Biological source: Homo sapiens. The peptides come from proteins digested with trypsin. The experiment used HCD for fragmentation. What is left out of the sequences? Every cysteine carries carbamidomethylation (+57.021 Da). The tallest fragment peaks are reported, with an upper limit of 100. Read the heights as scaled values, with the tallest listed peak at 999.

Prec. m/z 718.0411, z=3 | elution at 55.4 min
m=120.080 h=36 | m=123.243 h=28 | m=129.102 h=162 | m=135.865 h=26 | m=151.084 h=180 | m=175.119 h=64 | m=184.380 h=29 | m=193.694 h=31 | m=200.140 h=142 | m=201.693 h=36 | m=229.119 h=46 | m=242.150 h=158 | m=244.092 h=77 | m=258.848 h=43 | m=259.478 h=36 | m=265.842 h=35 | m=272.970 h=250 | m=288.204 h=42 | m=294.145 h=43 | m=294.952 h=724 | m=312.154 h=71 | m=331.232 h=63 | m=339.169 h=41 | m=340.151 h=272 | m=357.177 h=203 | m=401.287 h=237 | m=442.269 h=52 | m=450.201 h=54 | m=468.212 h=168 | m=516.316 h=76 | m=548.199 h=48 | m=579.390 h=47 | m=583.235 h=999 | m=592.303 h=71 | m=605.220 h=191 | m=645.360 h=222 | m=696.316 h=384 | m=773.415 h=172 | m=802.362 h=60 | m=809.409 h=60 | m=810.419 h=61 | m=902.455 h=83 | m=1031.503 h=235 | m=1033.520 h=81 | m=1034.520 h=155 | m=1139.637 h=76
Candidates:
- [-17.0265]-QDLQDLLIAKEEQEDLLR (almost certain)
Calculated monoisotopic mass: 2151.1059 Da | Precursor error: -2.1 ppm | Bond coverage: 13 of 17 | Taxon: Homo sapiens | Precursor neutral mass: 2151.101 Da | Order not fixed by the main ion series: Q1-L3, I8-K10
Assigned peaks: 175.119 (y1) | 200.140 (internal-AK) | 229.119 (internal-DL) | 242.150 (internal-LQ) | 244.092 (internal-QD) | 288.204 (y2) | 312.154 (a3) | 340.151 (b3) | 357.177 (internal-DLQ) | 401.287 (y3) | 442.269 (internal-IAKE) | 450.201 (b4-H2O) | 468.212 (b4) | 516.316 (y4) | 583.235 (b5) | 645.360 (y5) | 696.316 (b6) | 773.415 (y6) | 809.409 (b7) | 810.419 (b7+i) | 902.455 (y7) | 1031.503 (y8)